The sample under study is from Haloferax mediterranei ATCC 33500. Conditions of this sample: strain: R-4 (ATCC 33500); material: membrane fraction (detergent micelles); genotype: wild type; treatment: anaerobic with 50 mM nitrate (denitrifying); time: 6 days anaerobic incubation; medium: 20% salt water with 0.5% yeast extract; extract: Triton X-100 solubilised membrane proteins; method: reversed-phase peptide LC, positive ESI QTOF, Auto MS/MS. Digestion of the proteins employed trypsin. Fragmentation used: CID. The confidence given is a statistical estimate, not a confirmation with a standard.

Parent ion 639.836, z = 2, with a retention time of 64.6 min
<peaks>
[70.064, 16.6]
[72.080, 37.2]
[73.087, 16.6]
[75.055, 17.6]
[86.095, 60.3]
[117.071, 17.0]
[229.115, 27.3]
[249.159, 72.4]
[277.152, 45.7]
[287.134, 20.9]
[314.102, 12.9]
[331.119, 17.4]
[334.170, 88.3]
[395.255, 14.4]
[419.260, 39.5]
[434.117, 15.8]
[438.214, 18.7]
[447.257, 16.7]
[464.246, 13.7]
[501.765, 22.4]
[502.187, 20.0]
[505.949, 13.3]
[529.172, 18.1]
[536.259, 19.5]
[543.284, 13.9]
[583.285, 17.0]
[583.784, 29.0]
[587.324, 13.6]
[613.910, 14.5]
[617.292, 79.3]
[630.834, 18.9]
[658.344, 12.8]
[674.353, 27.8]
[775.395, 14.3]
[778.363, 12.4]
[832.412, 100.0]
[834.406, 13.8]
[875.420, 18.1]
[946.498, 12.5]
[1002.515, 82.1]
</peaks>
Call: LYGIGTGDVLDR (0.99)
Molecular formula: C56H91N15O19 | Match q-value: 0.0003 | Protein: 3-isopropylmalate dehydratase (HFX_1652, I3R548)
Marked peaks: imm V (72.08), imm L/I (86.10), int. LD (229.12), a2 (249.16), b2 (277.15), b3 (334.17), a4 (419.26), b4 (447.26), y9-H2O^2 (464.25), y10^2 (501.77), y11^2 (583.29), b6-H2O (587.32), prec-H2O^2 (630.83), y6 (674.35), y7 (775.40), y8 (832.41), y10 (1002.52)